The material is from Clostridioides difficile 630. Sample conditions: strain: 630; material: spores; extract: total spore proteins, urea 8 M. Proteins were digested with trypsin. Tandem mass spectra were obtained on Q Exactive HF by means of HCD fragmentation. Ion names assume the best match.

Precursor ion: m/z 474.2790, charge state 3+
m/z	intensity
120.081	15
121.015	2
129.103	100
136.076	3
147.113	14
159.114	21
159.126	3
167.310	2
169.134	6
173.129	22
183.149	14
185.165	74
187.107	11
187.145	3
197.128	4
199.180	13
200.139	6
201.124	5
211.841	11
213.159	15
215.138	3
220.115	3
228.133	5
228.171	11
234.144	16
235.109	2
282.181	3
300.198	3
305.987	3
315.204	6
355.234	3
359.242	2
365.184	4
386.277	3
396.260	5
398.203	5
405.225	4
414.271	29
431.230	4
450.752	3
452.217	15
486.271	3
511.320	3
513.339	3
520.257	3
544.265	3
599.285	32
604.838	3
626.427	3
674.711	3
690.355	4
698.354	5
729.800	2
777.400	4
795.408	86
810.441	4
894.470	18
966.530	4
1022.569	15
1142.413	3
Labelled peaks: 120.081 (imm. F), 129.103 (y1-H2O), 147.113 (y1), 159.114 (int. VS-CO), 169.134 (int. VP-CO), 185.165 (a2), 187.107 (int. VS), 197.128 (int. VP), 213.159 (b2), 228.171 (int. VK), 234.144 (y2), 235.109 (int. FS), 282.181 (b3-H2O), 315.204 (int. SVK), 365.184 (y3), 398.203 (y7 2+), 414.271 (int. VSVK), 431.230 (int. PVFS), 452.217 (y4), 599.285 (y5), 604.838 (y11 2+), 626.427 (b6), 698.354 (y6), 777.400 (y7-H2O), 795.408 (y7), 894.470 (y8), 1022.569 (y9)
Possible identities:
1. LVSVKVPVFSMSK | 0.99
Mods: none
Molecular formula: C66H113N15O17S
Calculated mass: 1419.8160 Da
Precursor error: -0.6 ppm
Bond coverage: 10 of 12
Order not fixed by the main ion series: L1-V2, S3-V4